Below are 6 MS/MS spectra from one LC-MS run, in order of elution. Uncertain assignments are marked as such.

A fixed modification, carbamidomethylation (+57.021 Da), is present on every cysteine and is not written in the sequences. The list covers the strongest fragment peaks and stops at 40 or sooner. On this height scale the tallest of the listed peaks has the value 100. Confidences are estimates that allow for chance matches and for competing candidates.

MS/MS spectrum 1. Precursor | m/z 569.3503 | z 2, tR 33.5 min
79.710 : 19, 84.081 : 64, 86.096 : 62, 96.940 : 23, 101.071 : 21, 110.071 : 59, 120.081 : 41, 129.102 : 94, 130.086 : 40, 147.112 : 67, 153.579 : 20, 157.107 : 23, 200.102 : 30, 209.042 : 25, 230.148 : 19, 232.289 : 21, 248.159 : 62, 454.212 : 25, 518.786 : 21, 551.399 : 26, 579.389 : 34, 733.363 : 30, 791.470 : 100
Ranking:
1. RPIIVPDVTK [0.90]
Modifications: none
Calculated mass: 1136.6917 Da
Fragment assignments:
- K-NH3 immonium, 84.081
- L/I immonium, 86.096
- y1-H2O, 129.102
- y1-NH3, 130.086
- y1, 147.112
- y2-H2O, 230.148
- y2, 248.159
- a5, 551.399
- b5, 579.389
- b7, 791.470

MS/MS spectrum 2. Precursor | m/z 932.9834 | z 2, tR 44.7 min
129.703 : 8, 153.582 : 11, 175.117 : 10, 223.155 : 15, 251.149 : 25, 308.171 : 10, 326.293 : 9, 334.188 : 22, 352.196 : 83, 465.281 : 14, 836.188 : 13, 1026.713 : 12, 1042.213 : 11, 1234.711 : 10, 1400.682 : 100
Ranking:
1. ITHLPTGIVVQCQNER [0.60]
Fragment assignments:
- y1, 175.117
- internal HL-CO, 223.155
- internal HL, 251.149
- b3-H2O, 334.188
- b3, 352.196
- b4, 465.281
- y12, 1400.682

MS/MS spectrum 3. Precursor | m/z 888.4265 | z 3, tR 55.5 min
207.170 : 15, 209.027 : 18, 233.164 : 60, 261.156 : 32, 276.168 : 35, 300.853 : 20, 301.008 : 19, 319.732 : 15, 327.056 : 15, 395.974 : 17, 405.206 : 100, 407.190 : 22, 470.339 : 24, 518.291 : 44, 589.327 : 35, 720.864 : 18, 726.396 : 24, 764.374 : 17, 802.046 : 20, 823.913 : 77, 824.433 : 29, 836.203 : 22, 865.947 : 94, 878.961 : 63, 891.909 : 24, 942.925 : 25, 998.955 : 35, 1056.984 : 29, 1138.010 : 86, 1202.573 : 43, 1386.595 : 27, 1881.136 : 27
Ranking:
1. IFKYDITGGRYEESDYHAIGSGGK [0.90]
Modifications: none
Calculated mass: 2662.2663 Da
Fragment assignments:
- a2, 233.164
- b2, 261.156
- y5, 405.206
- internal KYD, 407.190
- y6, 518.291
- y7, 589.327
- y8, 726.396
- y17++, 891.909
- y19++, 998.955
- y21++, 1138.010

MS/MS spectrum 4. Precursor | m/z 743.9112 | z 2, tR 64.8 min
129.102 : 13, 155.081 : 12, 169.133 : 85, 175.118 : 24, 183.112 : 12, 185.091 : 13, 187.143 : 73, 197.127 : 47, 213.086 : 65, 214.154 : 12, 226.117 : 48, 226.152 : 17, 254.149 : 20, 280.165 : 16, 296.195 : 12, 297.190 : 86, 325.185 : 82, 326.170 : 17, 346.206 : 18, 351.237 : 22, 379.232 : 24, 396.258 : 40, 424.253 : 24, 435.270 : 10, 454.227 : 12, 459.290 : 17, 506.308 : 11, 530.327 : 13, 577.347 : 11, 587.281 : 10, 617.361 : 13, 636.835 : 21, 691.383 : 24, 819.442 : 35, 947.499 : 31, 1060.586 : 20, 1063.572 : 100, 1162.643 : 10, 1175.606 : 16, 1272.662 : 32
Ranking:
1. AGPVVPTTFSALGAAK [0.90]
Modifications: none
Calculated mass: 1485.8191 Da
Fragment assignments:
- y1-H2O, 129.102
- b3, 226.117
- internal GPV, 254.149
- internal PVV, 296.195
- a4, 297.190
- b4, 325.185
- y4, 346.206
- a5, 396.258
- b5, 424.253
- y5, 459.290
- y6, 530.327
- y7, 617.361
- y11, 1063.572
- y12, 1162.643
Further peaks fit a co-eluting peptide: TIPDLQQNAAFIR (2+), giving y1 175.118, y3 435.270, y4 506.308, y6 691.383, y7 819.442, y8 947.499, y9 1060.586, y10 1175.606, y11 1272.662

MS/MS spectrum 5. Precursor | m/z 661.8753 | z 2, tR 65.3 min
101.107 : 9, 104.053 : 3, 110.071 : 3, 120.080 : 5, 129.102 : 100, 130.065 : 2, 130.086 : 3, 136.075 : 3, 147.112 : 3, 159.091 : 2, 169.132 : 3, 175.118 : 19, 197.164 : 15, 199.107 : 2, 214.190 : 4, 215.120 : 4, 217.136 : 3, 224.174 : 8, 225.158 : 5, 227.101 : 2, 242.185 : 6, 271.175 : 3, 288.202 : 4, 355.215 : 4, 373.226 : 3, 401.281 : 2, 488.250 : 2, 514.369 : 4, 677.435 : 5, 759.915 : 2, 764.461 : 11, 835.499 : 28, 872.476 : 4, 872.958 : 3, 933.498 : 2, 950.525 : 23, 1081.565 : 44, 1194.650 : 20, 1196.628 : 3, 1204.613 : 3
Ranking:
1. KLMDASYLILR [0.99]
Modifications: none
Calculated mass: 1321.7428 Da
Fragment assignments:
- a1, 101.107
- M immonium, 104.053
- Y immonium, 136.075
- y1, 175.118
- a2, 214.190
- b2-H2O, 224.174
- b2-NH3, 225.158
- b2, 242.185
- y2-NH3, 271.175
- y2, 288.202
- b3-H2O, 355.215
- b3, 373.226
- y3, 401.281
- b4, 488.250
- y4, 514.369
- y5, 677.435
- y6, 764.461
- y7, 835.499
- y8-NH3, 933.498
- y8, 950.525
- y9, 1081.565
- y10, 1194.650

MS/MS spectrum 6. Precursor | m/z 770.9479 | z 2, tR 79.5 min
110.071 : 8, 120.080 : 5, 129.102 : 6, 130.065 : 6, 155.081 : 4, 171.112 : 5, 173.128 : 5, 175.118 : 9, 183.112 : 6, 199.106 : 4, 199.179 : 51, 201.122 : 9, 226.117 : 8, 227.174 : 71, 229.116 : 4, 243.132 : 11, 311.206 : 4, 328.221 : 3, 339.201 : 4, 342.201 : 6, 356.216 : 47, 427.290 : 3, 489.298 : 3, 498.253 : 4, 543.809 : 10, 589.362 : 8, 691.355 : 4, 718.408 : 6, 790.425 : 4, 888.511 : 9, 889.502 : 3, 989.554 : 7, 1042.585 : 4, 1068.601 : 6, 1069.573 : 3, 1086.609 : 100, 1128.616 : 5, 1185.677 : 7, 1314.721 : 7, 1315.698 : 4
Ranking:
1. ILEVPTGLEVTTLR [0.99]
Modifications: none
Calculated mass: 1539.8872 Da
Fragment assignments:
- internal GL, 171.112
- internal VT-CO, 173.128
- y1, 175.118
- internal VT-H2O, 183.112
- internal PT, 199.106
- a2, 199.179
- internal VT, 201.122
- b2, 227.174
- internal EV, 229.116
- internal LE, 243.132
- a3, 328.221
- internal LEV, 342.201
- b3, 356.216
- internal PTGLE, 498.253
- y10++, 543.809
- y5, 589.362
- y6, 718.408
- y8, 888.511
- y9, 989.554
- y10-H2O, 1068.601
- y10-NH3, 1069.573
- y10, 1086.609
- y11, 1185.677
- y12, 1314.721

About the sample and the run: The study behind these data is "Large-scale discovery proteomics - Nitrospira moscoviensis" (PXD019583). Material from Nitrospira moscoviensis was analysed. Enzymatic digestion was performed using trypsin. The instrument used was Q Exactive.